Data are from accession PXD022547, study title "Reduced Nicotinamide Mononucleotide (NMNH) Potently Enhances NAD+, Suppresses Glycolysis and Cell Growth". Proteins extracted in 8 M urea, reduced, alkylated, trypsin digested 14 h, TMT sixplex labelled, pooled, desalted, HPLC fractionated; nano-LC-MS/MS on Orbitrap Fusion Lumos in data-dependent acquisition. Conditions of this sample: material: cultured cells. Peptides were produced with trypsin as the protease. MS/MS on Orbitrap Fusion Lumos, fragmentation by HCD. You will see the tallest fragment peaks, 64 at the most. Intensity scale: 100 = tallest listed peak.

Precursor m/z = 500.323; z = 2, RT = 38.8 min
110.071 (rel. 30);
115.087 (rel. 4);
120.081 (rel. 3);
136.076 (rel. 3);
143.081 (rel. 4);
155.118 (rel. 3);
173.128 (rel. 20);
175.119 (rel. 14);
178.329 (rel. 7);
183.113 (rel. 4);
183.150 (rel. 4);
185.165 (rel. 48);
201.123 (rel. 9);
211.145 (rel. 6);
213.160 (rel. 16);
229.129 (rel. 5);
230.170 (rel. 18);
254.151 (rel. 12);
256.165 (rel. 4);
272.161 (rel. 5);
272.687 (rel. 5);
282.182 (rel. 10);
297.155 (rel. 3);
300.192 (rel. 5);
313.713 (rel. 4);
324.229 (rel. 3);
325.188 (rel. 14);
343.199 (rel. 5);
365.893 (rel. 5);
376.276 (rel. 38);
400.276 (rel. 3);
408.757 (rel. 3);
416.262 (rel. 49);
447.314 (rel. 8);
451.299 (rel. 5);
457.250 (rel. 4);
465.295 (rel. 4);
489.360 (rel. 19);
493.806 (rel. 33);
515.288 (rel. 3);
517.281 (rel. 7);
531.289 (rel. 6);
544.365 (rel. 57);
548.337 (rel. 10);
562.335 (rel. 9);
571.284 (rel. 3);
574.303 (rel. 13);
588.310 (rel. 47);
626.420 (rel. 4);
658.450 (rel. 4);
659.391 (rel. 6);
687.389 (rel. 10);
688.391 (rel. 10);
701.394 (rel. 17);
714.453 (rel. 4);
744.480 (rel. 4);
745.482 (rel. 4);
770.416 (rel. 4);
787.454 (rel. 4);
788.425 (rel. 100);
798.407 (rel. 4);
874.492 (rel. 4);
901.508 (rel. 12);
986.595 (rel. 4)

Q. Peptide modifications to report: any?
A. Yes. On the peptide: a TMT 6/10/11-plex tag on K8.

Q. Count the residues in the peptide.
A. It has 8 residues.

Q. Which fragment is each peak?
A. 376.276 [y1+], 447.314 [y2+], 544.365 [y3+], 744.480 [y5+], 143.081 [b2+], 256.165 [b3+], 343.199 [b4+], 325.188 [b4-H2O+], 115.087 [a2+], 230.170 [intact tag]

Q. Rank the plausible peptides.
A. AALSLPAK[TMT6plex] (confident)

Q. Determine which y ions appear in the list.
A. y1, y2, y3 and y5.